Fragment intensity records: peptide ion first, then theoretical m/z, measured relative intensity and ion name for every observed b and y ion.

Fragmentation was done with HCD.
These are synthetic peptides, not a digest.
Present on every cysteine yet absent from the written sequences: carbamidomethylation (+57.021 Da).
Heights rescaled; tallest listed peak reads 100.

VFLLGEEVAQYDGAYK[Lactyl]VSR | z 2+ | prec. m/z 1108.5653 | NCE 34
175.119 <35> y1
247.144 <100> b2
262.151 <16> y2
360.228 <35> b3
361.219 <8> y3
473.312 <3> b4
561.336 <11> y4
659.376 <3> b6
724.399 <10> y5
788.419 <4> b7
795.436 <4> y6
852.457 <78> y7
967.484 <22> y8
1130.548 <28> y9
1258.606 <22> y10
1329.643 <42> y11
1421.695 <2> b13
1428.712 <12> y12
1557.754 <8> y13
1686.797 <3> y14
1743.818 <10> y15

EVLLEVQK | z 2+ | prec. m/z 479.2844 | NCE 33
147.113 <27> y1
229.118 <75> b2
275.171 <48> y2
308.687 <4> y5 2+
342.202 <14> b3
365.229 <4> y6 2+
374.240 <55> y3
455.286 <12> b4
503.282 <87> y4
584.329 <2> b5
616.366 <100> y5
729.451 <91> y6

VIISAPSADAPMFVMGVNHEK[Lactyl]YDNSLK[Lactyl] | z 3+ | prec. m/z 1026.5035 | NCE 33
110.071 <13> y1 2+
213.160 <100> b2
326.244 <11> b3
413.276 <5> b4
484.313 <4> b5
1077.006 <27> y17 2+
1112.524 <7> y18 2+
1140.542 <8> y8
1170.038 <9> y19 2+
1205.556 <7> y20 2+
1249.072 <10> y21 2+
1277.601 <12> y9
1297.599 <17> y22 2+
1391.644 <14> y10
1547.734 <15> y12
1678.774 <16> y13
1777.843 <8> y14

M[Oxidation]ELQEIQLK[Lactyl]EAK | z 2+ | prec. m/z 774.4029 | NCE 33
147.113 <19> y1
218.150 <21> y2
277.085 <100> b2
347.193 <27> y3
390.169 <98> b3
518.228 <9> b4
547.309 <50> y4
647.271 <12> b5
660.393 <41> y5
760.355 <3> b6
788.451 <18> y6
888.413 <4> b7
901.535 <14> y7
1030.578 <21> y8

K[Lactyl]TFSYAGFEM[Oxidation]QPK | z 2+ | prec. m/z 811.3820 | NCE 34
147.113 <65> y1
244.166 <85> y2
302.171 <100> b2
372.224 <27> y3
449.239 <59> b3
519.260 <43> y4
536.271 <14> b4
648.302 <27> y5
738.329 <7> b12 2+
795.371 <23> y6
852.392 <92> y7
923.429 <94> y8
1086.492 <45> y9
1173.525 <47> y10
1320.593 <34> y11